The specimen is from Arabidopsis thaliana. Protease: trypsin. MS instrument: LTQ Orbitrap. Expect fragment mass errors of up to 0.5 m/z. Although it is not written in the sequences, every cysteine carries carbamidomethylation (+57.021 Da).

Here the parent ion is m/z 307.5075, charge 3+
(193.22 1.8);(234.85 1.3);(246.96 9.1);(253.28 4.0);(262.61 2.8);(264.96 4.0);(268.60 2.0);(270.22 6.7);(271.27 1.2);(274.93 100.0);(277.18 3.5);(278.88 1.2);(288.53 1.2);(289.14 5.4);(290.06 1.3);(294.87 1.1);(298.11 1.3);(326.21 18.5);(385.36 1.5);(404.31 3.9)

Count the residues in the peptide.
7 residues in total.

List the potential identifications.
- IRVS[+79.9663]PLR, probability 98%

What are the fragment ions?
b2-17 (253.28), prec-98^3 (274.93), y5^2 (326.21), y6^2 (404.31)

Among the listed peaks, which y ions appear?
y5 and y6.